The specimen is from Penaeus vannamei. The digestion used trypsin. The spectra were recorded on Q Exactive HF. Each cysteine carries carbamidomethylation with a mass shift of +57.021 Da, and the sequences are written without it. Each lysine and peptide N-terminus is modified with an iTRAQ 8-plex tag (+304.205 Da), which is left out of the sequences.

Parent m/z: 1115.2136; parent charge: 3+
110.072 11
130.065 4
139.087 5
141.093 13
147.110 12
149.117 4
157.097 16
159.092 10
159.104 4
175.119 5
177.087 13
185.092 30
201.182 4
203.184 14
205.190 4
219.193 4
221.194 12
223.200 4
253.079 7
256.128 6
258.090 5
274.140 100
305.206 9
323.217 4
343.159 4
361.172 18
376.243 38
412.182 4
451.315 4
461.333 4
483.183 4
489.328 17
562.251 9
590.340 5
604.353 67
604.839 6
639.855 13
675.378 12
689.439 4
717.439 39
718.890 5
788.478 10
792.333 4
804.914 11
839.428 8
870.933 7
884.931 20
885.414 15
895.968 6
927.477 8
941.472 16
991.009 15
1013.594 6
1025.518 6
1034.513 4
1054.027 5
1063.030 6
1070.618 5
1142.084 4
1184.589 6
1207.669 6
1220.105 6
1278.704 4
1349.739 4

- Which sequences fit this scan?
  1) AIDIPAQGHAASGDCIVSGWGALTEGGSSPSA [99%]

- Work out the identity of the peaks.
  274.140 → y(3)
604.353 → b(3)
717.439 → b(4)
376.243 → b(1)
185.092 → internal SP
884.931 → b(15)^2+
361.172 → y(4)
489.328 → b(2)
157.097 → internal SP-CO
941.472 → b(16)^2+
991.009 → b(17)^2+
177.087 → y(2)
639.855 → b(10)^2+
675.378 → b(11)^2+
804.914 → b(14)^2+
110.072 → Imm-H
159.092 → Imm-W
562.251 → y(7)
1184.589 → b(21)^2+
1013.594 → b(7)
1025.518 → b(18)-H2O^2+
1220.105 → b(22)^2+
256.128 → y(3)-H2O
1063.030 → b(19)^2+
1207.669 → b(9)
1070.618 → b(8)
1054.027 → b(19)-H2O^2+
718.890 → b(12)^2+
1278.704 → b(10)
1034.513 → b(18)^2+
1349.739 → b(11)
792.333 → y(9)
343.159 → y(4)-H2O
461.333 → a(2)

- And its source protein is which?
  Trypsinogen 2 (C7M84_012950, A0A3R7M136), residues 147 to 178 (shared; other genes: 4).

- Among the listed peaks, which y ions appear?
  y2, y3, y4, y7 and y9.

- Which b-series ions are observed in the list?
  b1, b2, b3, b4, b7, b8, b9, b10, b11, b12, b14, b15, b16, b17, b18, b19, b21 and b22.